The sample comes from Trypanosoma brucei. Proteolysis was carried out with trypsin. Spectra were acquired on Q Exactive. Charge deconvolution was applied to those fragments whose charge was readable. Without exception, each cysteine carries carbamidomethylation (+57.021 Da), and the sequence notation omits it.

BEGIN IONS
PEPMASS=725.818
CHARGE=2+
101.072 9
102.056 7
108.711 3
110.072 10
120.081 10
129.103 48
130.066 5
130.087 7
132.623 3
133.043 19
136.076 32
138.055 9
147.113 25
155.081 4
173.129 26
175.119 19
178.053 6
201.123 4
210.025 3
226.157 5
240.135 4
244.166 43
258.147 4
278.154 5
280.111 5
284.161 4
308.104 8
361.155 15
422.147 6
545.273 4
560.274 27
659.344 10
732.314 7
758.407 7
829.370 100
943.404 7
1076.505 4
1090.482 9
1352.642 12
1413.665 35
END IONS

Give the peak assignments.
y7 at 829.370 | a2 at 173.129 | immonium C(cam) at 133.043 | y1 at 175.119 | b3 at 361.155 | immonium F at 120.081 | y9 at 1090.482 | y6 at 732.314 | y8 at 943.404 | immonium E at 102.056 | int(CFN) at 422.147 | b2 at 201.123

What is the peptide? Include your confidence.
TVCFNPPSDEER (confidence 0.99)